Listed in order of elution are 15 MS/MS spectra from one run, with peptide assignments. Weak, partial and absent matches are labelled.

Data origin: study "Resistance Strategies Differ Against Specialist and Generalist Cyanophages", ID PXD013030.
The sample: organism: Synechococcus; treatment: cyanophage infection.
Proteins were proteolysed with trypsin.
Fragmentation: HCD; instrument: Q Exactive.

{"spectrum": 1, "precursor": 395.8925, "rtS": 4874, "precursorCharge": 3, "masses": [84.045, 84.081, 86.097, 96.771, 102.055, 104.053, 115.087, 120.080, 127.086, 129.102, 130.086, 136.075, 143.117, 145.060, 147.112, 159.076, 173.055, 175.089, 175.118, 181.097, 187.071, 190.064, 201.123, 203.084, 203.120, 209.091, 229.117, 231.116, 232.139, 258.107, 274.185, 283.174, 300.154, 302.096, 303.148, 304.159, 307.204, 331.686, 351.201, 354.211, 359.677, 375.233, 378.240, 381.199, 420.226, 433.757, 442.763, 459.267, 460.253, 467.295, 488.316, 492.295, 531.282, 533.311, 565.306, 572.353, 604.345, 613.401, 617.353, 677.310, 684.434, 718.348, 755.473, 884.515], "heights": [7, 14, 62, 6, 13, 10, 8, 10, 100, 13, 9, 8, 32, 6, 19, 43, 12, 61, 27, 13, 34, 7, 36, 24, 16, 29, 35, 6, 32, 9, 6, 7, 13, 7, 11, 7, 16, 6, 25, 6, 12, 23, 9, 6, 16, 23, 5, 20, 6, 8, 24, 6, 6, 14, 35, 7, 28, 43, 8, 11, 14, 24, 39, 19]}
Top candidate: AMVEAAPK(+57.02)AIK
How sure: likely
Ions assigned:
- 147.112: y1
- 613.401: y5
- 307.204: y5^2
- 684.434: y6
- 755.473: y7
- 378.240: y7^2
- 884.515: y8
- 442.763: y8^2
- 492.295: y9^2
- 203.084: b2
- 129.102: y1-H2O
- 130.086: y1-NH3
- 433.757: y8-H2O^2
- 175.089: a2
- 300.154: int VEA
- 354.211: int APK(+57.02)
- 467.295: int PK(+57.02)AI
- 84.045: Imm-E-H2O
- 84.081: Imm-K-NH3
- 86.097: Imm-L/I
- 102.055: Imm-E
- 104.053: Imm-M

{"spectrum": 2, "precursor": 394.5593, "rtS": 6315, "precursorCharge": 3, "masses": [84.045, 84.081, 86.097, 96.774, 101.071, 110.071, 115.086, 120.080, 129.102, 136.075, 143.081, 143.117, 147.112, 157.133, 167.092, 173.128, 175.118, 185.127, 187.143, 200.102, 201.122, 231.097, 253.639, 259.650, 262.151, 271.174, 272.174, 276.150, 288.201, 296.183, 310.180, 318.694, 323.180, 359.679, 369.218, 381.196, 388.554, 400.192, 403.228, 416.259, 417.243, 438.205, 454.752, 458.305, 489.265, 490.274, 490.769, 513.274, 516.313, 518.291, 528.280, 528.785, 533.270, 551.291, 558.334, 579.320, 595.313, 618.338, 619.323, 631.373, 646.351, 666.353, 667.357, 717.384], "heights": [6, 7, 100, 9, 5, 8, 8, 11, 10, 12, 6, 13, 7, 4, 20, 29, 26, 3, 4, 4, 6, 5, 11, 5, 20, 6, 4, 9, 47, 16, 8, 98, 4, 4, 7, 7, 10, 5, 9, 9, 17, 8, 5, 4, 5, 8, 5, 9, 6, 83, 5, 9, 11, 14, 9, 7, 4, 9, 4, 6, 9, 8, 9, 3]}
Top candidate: (+57.02)-HKDLITEIR
How sure: toss-up
Competing matches: HK(+57.02)DLITEIR - long shot; H(+57.02)KDLITEIR - long shot
The fragments leave the site open.
Ions assigned under the best match:
- 175.118: y1
- 288.201: y2
- 417.243: y3
- 518.291: y4
- 259.650: y4^2
- 631.373: y5
- 323.180: b2
- 438.205: b3
- 551.291: b4
- 276.150: b4^2
- 271.174: y2-NH3
- 167.092: a1
- 388.554: parent-H2O^3
- 231.097: int TE
- 84.045: Imm-E-H2O
- 84.081: Imm-K-NH3
- 86.097: Imm-L/I
- 110.071: Imm-H

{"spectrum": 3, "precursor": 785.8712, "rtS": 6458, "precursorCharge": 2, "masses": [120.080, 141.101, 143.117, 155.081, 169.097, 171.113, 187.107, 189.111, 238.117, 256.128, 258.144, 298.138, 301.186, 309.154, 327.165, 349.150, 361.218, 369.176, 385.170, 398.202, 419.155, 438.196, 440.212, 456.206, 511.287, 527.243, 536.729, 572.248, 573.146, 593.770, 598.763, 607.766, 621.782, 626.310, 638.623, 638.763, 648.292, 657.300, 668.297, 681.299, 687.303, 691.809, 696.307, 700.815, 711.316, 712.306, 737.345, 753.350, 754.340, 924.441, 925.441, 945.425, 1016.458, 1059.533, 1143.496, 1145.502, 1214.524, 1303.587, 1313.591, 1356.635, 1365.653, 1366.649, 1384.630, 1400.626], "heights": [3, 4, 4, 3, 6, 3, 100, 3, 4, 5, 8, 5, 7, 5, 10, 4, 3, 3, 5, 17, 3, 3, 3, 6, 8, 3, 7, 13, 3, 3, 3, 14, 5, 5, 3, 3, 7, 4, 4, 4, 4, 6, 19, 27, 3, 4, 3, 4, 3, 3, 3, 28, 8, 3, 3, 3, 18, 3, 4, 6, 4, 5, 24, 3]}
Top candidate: VAPGTEAPAEPEAAAPA, carrying a sodium ion in place of a proton (+21.982 Da) at an undetermined site
How sure: very likely
Ions assigned:
- 187.107: y2
- 258.144: y3
- 1016.458: y11
- 1145.502: y12
- 1303.587: y14
- 1400.626: y15
- 171.113: b2
- 626.310: b7
- 945.425: b10
- 1313.591: b14
- 1384.630: b15
- 169.097: y2-H2O
- 143.117: a2
- 1356.635: a15
- 238.117: int PGT-H2O
- 256.128: int PGT
- 298.138: int EAP
- 327.165: int APGT
- 369.176: int EAPA
- 385.170: int PGTE
- 440.212: int PEAAA
- 456.206: int PGTEA

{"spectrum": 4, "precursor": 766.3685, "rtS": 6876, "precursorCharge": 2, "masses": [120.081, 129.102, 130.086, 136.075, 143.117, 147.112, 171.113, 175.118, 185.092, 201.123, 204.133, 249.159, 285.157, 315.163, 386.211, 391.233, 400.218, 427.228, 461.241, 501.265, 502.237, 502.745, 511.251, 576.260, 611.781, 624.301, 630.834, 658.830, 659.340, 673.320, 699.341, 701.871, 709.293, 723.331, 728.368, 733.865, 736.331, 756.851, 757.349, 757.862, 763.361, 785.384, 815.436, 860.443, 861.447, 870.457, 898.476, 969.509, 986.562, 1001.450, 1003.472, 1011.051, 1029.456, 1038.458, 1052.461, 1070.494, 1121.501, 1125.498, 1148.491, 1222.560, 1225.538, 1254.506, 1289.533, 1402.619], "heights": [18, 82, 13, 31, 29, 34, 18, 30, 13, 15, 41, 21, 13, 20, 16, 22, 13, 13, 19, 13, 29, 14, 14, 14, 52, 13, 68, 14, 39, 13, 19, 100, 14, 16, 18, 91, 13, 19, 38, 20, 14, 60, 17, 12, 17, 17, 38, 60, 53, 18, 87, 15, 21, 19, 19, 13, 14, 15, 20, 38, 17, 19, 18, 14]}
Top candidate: KLGM(+15.99)SQFFDEQGK via the M+1 peak
How sure: very likely
Ions assigned:
- 147.112: y1
- 204.133: y2
- 461.241: y4
- 576.260: y5
- 723.331: y6
- 1289.533: y11
- 1402.619: y12
- 1070.494: b9
- 129.102: y1-H2O
- 130.086: y1-NH3
- 315.163: y3-NH3
- 1225.538: y11-CH4SO
- 733.865: parent-CH4SO^2
- 756.851: parent-H2O^2
- 757.349: parent-NH3^2
- 120.081: Imm-F

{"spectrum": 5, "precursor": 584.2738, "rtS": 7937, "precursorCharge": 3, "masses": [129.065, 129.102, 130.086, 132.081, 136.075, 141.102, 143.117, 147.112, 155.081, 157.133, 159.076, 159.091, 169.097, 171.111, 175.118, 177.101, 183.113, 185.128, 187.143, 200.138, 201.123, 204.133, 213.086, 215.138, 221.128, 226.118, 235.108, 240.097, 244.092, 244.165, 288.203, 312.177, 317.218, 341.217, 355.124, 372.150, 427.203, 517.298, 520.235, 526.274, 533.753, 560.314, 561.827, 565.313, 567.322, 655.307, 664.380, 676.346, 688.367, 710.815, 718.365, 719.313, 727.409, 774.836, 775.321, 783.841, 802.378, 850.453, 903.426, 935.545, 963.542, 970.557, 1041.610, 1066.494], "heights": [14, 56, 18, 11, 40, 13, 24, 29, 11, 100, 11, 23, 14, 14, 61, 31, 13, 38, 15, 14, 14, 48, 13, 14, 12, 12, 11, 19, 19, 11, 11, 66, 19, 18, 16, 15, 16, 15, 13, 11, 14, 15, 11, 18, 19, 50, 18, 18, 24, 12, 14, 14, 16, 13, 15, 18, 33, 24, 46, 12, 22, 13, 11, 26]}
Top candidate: ALEQN(+0.98)QYTFEVDHR
How sure: likely
Competing matches: ALEQ(+0.98)NQYTFEVDHR - long shot; ALEQNQ(+0.98)YTFEVDHR - long shot
The fragments leave the site open.
Ions assigned under the best match:
- 175.118: y1
- 312.177: y2
- 427.203: y3
- 526.274: y4
- 655.307: y5
- 802.378: y6
- 903.426: y7
- 1066.494: y8
- 533.753: y8^2
- 719.313: y11^2
- 783.841: y12^2
- 185.128: b2
- 710.815: y11-NH3^2
- 774.836: y12-H2O^2
- 775.321: y12-NH3^2
- 157.133: a2
- 244.092: int QN(+0.98)
- 372.150: int QN(+0.98)Q
- 136.075: Imm-Y

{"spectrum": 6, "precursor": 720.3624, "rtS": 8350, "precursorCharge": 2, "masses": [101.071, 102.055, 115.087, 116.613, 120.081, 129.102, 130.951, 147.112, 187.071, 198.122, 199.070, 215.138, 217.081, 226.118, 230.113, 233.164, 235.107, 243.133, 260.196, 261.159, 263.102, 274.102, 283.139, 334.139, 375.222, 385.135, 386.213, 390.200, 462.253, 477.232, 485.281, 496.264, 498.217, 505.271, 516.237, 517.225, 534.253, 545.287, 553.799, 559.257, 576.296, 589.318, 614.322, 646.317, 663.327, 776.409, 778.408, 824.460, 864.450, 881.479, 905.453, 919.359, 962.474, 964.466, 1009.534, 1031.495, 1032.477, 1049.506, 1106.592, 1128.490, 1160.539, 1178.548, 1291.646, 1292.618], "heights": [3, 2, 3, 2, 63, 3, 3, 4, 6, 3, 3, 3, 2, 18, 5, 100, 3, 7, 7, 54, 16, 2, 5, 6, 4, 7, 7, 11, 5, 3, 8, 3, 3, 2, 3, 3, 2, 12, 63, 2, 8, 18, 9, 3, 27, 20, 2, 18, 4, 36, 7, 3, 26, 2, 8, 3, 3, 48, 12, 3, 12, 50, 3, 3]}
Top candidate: FLESGELSNSDLK via the M+1 peak
How sure: very likely
Ions assigned:
- 147.112: y1
- 260.196: y2
- 375.222: y3
- 462.253: y4
- 576.296: y5
- 663.327: y6
- 776.409: y7
- 905.453: y8
- 962.474: y9
- 1049.506: y10
- 1178.548: y11
- 646.317: y12^2
- 261.159: b2
- 390.200: b3
- 477.232: b4
- 534.253: b5
- 129.102: y1-H2O
- 1031.495: y10-H2O
- 1032.477: y10-NH3
- 1160.539: y11-H2O
- 233.164: a2
- 187.071: int GE
- 199.070: int ES-H2O
- 215.138: int LE-CO
- 217.081: int ES
- 243.133: int LE
- 274.102: int ESG
- 102.055: Imm-E
- 120.081: Imm-F

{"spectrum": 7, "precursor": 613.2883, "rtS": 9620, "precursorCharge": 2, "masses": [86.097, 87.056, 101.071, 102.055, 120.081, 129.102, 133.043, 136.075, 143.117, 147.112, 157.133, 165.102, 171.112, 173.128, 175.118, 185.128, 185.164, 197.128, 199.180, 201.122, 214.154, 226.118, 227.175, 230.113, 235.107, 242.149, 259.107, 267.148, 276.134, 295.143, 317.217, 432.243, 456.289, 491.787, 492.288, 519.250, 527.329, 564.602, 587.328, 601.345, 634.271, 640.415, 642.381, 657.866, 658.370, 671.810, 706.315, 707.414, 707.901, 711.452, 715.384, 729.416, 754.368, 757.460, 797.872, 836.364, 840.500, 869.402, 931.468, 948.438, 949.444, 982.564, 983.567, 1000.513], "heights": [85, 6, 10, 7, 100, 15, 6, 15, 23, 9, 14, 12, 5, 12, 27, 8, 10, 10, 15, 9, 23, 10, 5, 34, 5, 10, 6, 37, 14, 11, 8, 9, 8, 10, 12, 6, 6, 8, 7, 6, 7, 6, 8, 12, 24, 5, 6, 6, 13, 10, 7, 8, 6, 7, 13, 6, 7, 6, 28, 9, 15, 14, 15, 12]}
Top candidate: unassigned

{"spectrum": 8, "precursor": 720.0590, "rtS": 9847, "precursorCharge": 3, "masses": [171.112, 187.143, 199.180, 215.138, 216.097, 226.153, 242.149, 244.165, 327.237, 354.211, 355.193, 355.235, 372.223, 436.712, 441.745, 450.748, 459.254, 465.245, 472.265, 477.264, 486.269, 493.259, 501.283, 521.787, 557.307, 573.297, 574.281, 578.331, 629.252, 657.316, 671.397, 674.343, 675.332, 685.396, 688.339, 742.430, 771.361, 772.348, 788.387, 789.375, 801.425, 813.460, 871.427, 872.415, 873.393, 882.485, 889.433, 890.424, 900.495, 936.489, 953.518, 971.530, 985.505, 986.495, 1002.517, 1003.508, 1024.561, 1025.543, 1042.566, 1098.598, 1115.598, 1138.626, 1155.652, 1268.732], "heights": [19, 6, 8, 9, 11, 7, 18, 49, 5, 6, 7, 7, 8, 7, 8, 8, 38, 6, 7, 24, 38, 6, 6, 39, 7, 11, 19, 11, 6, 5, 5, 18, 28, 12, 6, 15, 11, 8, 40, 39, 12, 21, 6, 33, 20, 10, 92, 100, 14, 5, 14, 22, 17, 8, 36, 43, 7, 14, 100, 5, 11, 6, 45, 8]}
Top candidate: AVAIMK(+58.01)AASAALITNTNSQPK
How sure: long shot
Ions assigned:
- 244.165: y2
- 372.223: y3
- 459.254: y4
- 573.297: y5
- 674.343: y6
- 788.387: y7
- 889.433: y8
- 1002.517: y9
- 1115.598: y10
- 171.112: b2
- 242.149: b3
- 355.235: b4
- 486.269: b5
- 226.153: y2-H2O
- 354.211: y3-H2O
- 355.193: y3-NH3
- 657.316: y6-NH3
- 771.361: y7-NH3
- 871.427: y8-H2O
- 872.415: y8-NH3
- 1025.543: b11-H2O
- 1138.626: b12-H2O
- 327.237: a4
- 187.143: int IT-CO
- 215.138: int IT
- 216.097: int TN

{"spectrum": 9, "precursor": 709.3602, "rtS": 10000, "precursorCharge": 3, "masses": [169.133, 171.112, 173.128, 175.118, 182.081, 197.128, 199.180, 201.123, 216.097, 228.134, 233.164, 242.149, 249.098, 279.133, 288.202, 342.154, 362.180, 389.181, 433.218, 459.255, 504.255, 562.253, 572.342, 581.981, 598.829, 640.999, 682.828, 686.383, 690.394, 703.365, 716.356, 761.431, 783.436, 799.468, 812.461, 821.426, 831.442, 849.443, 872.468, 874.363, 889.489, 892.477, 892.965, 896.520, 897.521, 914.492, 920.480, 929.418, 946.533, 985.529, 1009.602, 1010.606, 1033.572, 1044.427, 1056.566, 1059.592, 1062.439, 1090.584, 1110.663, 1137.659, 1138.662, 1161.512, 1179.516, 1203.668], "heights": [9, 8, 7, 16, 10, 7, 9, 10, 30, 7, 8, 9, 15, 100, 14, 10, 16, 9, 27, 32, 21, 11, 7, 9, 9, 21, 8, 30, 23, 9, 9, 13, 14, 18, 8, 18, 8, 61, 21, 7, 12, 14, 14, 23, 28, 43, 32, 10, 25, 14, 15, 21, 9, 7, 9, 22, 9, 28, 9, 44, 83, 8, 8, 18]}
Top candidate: FGHC(+57.02)SLNIHGLQAPVFTAR via the M+1 peak
How sure: near certain
Ions assigned:
- 175.118: y1
- 690.394: y6
- 761.431: y7
- 889.489: y8
- 1059.592: y10
- 598.829: y11^2
- 812.461: y15^2
- 892.477: y16^2
- 640.999: y17^3
- 342.154: b3
- 929.418: b8
- 562.253: b10^2
- 682.828: b12^2
- 872.468: y8-NH3
- 985.529: y9-NH3
- 703.365: parent-NH3^3

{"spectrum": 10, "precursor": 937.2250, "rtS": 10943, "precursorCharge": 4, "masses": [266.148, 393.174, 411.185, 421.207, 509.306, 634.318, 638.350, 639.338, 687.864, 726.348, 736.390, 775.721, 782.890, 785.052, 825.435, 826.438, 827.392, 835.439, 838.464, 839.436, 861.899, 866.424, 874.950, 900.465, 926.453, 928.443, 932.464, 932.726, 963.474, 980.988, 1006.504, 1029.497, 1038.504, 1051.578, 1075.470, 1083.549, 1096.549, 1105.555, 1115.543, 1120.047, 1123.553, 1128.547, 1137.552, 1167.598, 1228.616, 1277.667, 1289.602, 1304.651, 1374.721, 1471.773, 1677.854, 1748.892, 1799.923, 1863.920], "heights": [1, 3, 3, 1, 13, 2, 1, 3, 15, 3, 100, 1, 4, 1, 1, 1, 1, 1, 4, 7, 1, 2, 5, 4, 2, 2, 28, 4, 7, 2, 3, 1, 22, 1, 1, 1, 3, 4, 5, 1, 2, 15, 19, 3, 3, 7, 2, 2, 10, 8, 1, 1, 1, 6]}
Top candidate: DSERPEIVLQHM(+15.99)LIADPDPTPPPENVSLEPPAPK via the M+1 peak
How sure: near certain
Ions assigned:
- 509.306: y5
- 638.350: y6
- 838.464: y8
- 1051.578: y10
- 1277.667: y12
- 639.338: y12^2
- 1374.721: y13
- 687.864: y13^2
- 1471.773: y14
- 736.390: y14^2
- 835.439: y16^2
- 827.392: b7
- 926.453: b8
- 1167.598: b10
- 1304.651: b11
- 726.348: b12^2
- 782.890: b13^2
- 1677.854: b14
- 839.436: b14^2
- 1748.892: b15
- 874.950: b15^2
- 1863.920: b16
- 932.464: b16^2
- 980.988: b17^2
- 1038.504: b18^2
- 1137.552: b20^2
- 826.438: y16-H2O^2
- 1799.923: b16-CH4SO
- 1029.497: b18-H2O^2
- 1128.547: b20-H2O^2
- 266.148: int PPA
- 411.185: int PDPT
- 421.207: int PPPE
- 634.318: int PPPENV

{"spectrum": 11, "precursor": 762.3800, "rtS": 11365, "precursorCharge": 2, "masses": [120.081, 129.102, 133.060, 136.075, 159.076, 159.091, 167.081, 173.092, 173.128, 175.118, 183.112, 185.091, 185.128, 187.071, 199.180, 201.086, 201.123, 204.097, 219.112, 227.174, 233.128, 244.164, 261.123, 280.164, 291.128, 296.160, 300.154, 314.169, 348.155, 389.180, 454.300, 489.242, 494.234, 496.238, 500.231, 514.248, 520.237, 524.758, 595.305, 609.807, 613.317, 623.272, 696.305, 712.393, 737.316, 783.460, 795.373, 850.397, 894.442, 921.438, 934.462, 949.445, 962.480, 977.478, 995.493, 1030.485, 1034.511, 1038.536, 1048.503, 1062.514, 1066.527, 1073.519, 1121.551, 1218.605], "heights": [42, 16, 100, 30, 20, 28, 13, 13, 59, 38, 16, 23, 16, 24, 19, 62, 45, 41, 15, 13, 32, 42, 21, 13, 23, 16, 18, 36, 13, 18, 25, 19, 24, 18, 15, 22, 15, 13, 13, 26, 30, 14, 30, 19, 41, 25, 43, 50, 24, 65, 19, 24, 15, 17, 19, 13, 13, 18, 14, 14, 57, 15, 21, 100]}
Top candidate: EAIAEVVSTM(+15.99)LASAN via the M+2 peak
How sure: near certain
Ions assigned:
- 133.060: y1
- 204.097: y2
- 291.128: y3
- 201.086: b2
- 314.169: b3
- 514.248: b5
- 613.317: b6
- 187.071: y2-NH3
- 296.160: b3-H2O
- 496.238: b5-H2O
- 595.305: b6-H2O
- 173.092: a2
- 300.154: int AEV

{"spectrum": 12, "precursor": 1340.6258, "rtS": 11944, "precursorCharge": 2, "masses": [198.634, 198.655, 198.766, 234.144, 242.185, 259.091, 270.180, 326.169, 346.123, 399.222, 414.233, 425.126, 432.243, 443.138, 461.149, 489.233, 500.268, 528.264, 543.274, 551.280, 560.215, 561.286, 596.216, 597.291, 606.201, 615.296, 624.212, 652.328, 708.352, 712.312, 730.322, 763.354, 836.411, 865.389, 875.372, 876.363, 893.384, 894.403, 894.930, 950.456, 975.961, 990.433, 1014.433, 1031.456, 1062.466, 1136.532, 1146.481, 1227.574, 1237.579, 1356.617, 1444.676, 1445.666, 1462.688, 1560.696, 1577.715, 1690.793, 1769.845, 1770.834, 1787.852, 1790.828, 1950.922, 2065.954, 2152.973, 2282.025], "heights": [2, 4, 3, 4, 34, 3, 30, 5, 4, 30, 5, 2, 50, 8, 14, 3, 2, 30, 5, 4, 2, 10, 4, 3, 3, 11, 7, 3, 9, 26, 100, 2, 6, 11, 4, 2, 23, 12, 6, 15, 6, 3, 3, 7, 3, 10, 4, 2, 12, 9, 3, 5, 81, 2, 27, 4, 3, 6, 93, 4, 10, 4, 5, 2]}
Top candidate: (+57.02)-IVEESDYPIDPQTWNQFEPTSK
How sure: likely
Ions assigned:
- 234.144: y2
- 432.243: y4
- 561.286: y5
- 708.352: y6
- 836.411: y7
- 950.456: y8
- 1136.532: y9
- 1237.579: y10
- 1462.688: y12
- 1577.715: y13
- 1690.793: y14
- 1787.852: y15
- 1950.922: y16
- 975.961: y16^2
- 2065.954: y17
- 2152.973: y18
- 2282.025: y19
- 270.180: b2
- 399.222: b3
- 528.264: b4
- 615.296: b5
- 730.322: b6
- 893.384: b7
- 990.433: b8
- 414.233: y4-H2O
- 543.274: y5-H2O
- 1444.676: y12-H2O
- 1445.666: y12-NH3
- 1560.696: y13-NH3
- 1769.845: y15-H2O
- 1770.834: y15-NH3
- 597.291: b5-H2O
- 712.312: b6-H2O
- 875.372: b7-H2O
- 242.185: a2
- 500.268: a4
- 865.389: a7
- 259.091: int EE
- 326.169: int PID
- 346.123: int EES
- 461.149: int EESD
- 489.233: int DYPI
- 551.280: int PIDPQ
- 652.328: int PIDPQT

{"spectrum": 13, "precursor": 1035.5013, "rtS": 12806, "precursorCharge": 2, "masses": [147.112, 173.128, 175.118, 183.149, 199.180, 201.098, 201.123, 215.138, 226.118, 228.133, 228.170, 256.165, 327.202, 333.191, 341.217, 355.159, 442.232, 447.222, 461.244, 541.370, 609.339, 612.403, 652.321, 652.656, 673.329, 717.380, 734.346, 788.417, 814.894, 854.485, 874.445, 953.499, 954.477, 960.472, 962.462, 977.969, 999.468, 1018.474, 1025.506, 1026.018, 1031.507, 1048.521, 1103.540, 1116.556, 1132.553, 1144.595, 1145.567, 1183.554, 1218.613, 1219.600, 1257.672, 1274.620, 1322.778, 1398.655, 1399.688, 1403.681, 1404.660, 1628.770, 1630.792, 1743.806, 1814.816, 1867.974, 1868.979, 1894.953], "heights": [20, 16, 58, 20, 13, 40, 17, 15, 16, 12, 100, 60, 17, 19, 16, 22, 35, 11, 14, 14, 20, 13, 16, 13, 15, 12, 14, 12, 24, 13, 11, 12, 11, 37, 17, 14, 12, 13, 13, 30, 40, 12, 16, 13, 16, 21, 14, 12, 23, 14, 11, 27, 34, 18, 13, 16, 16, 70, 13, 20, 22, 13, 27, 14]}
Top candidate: (+57.02)-VVADPQESAYNMVYLWK
How sure: likely
Ions assigned:
- 147.112: y1
- 333.191: y2
- 609.339: y4
- 953.499: y7
- 1116.556: y8
- 1274.620: y10
- 1403.681: y11
- 1628.770: y13
- 814.894: y13^2
- 1743.806: y14
- 1814.816: y15
- 256.165: b2
- 327.202: b3
- 442.232: b4
- 228.170: a2
- 355.159: int PQE

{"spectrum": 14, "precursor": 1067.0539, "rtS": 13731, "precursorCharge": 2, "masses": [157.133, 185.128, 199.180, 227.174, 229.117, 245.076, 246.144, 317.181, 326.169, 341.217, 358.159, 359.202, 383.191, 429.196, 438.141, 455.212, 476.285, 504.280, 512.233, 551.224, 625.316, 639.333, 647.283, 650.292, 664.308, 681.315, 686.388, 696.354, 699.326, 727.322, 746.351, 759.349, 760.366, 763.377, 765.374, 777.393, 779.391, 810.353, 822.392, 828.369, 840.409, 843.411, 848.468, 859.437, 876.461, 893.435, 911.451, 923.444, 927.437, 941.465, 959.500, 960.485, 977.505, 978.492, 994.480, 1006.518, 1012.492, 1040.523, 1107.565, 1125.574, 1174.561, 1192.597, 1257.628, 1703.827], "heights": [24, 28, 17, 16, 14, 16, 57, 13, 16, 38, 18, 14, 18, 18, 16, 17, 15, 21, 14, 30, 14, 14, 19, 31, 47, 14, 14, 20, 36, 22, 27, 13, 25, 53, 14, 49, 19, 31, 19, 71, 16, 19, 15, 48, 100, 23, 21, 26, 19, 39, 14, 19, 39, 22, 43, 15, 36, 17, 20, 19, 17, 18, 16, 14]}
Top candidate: LINYC(+57.02)LVTGGTGPLDELAIN
How sure: very likely
Ions assigned:
- 246.144: y2
- 317.181: y3
- 1257.628: y13
- 227.174: b2
- 341.217: b3
- 504.280: b4
- 664.308: b5
- 777.393: b6
- 876.461: b7
- 977.505: b8
- 1192.597: b11
- 1703.827: b16
- 229.117: y2-NH3
- 647.283: b5-NH3
- 760.366: b6-NH3
- 859.437: b7-NH3
- 959.500: b8-H2O
- 960.485: b8-NH3
- 199.180: a2
- 476.285: a4
- 848.468: a7
- 326.169: int PLD
- 358.159: int LDE
- 383.191: int GPLD
- 429.196: int DELA
- 438.141: int NYC(+57.02)
- 455.212: int PLDE
- 551.224: int INYC(+57.02)
- 639.333: int PLDELA

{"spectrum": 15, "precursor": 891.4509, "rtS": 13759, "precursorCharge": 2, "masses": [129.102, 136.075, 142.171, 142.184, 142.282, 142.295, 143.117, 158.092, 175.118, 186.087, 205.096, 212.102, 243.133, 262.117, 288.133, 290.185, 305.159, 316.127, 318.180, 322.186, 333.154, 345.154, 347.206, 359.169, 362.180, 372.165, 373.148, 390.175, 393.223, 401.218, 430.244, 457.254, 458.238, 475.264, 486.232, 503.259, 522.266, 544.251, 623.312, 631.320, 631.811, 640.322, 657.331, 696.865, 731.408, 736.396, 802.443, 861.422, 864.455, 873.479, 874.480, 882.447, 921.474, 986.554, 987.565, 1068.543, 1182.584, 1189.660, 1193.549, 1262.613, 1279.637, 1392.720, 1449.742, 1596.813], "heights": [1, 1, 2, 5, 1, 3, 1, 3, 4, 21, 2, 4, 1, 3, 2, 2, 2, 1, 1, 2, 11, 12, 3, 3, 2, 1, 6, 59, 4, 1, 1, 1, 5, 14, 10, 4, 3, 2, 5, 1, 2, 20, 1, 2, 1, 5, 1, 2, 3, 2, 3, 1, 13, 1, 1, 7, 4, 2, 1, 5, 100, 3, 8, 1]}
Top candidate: (+57.02)-AGFGLPNFGQLTEAFR
How sure: toss-up
Ions assigned:
- 175.118: y1
- 322.186: y2
- 393.223: y3
- 522.266: y4
- 623.312: y5
- 736.396: y6
- 864.455: y7
- 921.474: y8
- 1068.543: y9
- 1182.584: y10
- 1279.637: y11
- 640.322: y11^2
- 1392.720: y12
- 696.865: y12^2
- 1449.742: y13
- 1596.813: y14
- 186.087: b2
- 333.154: b3
- 390.175: b4
- 503.259: b5
- 861.422: b8
- 1262.613: y11-NH3
- 631.320: y11-H2O^2
- 631.811: y11-NH3^2
- 372.165: b4-H2O
- 158.092: a2
- 305.159: a3
- 362.180: a4
- 475.264: a5
- 882.447: parent-H2O^2
- 205.096: int GF
- 212.102: int PN
- 262.117: int NF
- 318.180: int FGL
- 359.169: int PNF
- 544.251: int PNFGQ
- 657.331: int PNFGQL